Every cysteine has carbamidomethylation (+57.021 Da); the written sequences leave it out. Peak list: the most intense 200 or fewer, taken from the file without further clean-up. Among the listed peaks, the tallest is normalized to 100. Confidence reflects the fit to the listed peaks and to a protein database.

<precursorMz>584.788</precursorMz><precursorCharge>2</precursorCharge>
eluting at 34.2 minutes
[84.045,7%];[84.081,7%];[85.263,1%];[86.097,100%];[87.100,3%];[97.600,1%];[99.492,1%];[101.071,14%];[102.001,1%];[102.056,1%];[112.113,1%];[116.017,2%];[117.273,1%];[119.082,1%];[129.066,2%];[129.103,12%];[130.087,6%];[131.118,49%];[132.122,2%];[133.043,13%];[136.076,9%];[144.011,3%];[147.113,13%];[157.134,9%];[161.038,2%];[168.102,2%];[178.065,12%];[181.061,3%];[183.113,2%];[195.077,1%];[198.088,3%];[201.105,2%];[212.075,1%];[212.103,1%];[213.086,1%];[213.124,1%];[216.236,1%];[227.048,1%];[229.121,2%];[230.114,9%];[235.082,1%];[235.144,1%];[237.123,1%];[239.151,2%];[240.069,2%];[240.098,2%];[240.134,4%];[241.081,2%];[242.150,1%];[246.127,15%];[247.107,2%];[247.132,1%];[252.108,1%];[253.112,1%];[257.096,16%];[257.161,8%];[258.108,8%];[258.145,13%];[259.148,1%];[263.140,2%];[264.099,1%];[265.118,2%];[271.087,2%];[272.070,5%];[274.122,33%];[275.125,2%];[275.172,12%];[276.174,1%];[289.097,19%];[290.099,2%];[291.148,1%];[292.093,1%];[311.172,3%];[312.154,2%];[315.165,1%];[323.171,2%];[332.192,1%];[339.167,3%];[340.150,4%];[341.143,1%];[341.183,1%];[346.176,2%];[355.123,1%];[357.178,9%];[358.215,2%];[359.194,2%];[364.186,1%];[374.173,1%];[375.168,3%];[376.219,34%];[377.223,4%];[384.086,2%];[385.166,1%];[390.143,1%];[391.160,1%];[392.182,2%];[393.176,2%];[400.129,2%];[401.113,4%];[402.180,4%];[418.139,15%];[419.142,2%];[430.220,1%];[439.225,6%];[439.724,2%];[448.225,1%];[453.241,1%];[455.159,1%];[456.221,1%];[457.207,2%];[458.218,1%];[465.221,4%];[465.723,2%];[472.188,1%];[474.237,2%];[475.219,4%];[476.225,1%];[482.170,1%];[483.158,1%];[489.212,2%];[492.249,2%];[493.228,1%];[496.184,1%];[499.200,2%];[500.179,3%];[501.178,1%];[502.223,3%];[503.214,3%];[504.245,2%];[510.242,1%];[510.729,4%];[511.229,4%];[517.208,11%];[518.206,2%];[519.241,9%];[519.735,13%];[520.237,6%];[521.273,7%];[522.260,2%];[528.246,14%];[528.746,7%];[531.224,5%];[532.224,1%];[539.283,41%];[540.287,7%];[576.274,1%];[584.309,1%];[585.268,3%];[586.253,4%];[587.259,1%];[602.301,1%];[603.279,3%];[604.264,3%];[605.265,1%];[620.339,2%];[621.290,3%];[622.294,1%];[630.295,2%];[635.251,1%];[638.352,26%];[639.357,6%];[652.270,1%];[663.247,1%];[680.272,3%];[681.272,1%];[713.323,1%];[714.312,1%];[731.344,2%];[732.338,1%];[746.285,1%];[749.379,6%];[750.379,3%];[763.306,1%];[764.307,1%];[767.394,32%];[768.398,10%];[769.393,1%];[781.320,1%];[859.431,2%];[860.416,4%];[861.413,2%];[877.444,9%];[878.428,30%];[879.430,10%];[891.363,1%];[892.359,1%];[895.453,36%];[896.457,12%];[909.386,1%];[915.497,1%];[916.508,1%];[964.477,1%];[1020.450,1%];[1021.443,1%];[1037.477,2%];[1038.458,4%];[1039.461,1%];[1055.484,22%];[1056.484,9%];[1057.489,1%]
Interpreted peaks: 147.113 (y1 +K), 275.172 (y2 +Q), 376.219 (y3 +T), 539.283 (y4 +Y), 638.352 (y5 +V), 767.394 (y6 +E), 895.453 (y7 +Q), 1055.484 (y8 +C), 528.246 (y8 2+), 274.122 (b2 +IC), 402.180 (b3 +Q), 531.224 (b4 +E), 630.295 (b5 +V), 129.103 (y1-H2O), 130.087 (y1-NH3), 257.161 (y2-H2O), 258.145 (y2-NH3), 359.194 (y3-NH3), 521.273 (y4-H2O), 522.260 (y4-NH3), 620.339 (y5-H2O), 749.379 (y6-H2O), 877.444 (y7-H2O), 878.428 (y7-NH3), 439.225 (y7-H2O 2+), 1037.477 (y8-H2O), 1038.458 (y8-NH3), 519.241 (y8-H2O 2+), 519.735 (y8-NH3 2+), 246.127 (a2), 602.301 (a5), 576.274 (parent-NH3 2+), 212.103 (int. TQ-H2O), 229.121 (int. EV), 230.114 (int. TQ), 235.144 (int. VY-CO), 237.123 (int. YT-CO), 240.098 (int. QE-H2O), 247.107 (int. YT-H2O), 258.108 (int. QE), 263.140 (int. VY), 265.118 (int. YT), 289.097 (int. CQ), 339.167 (int. QEV-H2O), 346.176 (int. VYT-H2O), 357.178 (int. QEV), 364.186 (int. VYT), 374.173 (int. EVY-H2O), 375.168 (int. YTQ-H2O), 392.182 (int. EVY), 393.176 (int. YTQ), 400.129 (int. CQE-H2O), 418.139 (int. CQE), 492.249 (int. VYTQ), 493.228 (int. EVYT), 517.208 (int. CQEV), 520.237 (int. QEVY), 84.045 (immonium E-H2O), 84.081 (immonium K-NH3), 86.097 (immonium L/I), 101.071 (immonium Q), 102.056 (immonium E), 133.043 (immonium C(cam)), 136.076 (immonium Y), 87.100 (immonium L/I 13C), 247.132 (a2 13C), 259.148 (y2-NH3 13C), 275.125 (b2 13C), 276.174 (y2 13C), 290.099 (int. CQ 13C), 377.223 (y3 13C), 419.142 (int. CQE 13C), 439.724 (y7-H2O 2+ 13C), 528.746 (y8 2+ 13C), 532.224 (b4 13C), 540.287 (y4 13C), 639.357 (y5 13C), 750.379 (y6-H2O 13C), 768.398 (y6 13C), 879.430 (y7-NH3 13C), 896.457 (y7 13C), 1039.461 (y8-NH3 13C), 1056.484 (y8 13C), 1057.489 (y8 13C2)
Candidate peptides:
1. ICQEVYTQK, secure, 99%
Modifications: only the fixed ones
Formula: C50H81N13O17S
Calculated monoisotopic mass: 1167.5594 Da
Share of listed intensity explained: 74%
Bonds covered: 8 of 8
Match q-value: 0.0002
Organism: Segatella baroniae
Neutral mass: 1167.561 Da
Order taken from the database: none

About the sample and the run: Sample organism: Segatella baroniae B14. Conditions of this sample: strain: B14; material: cells; medium: M2-B. Cleaved with trypsin. Acquisition details: instrument Q Exactive HF, fragmentation HCD.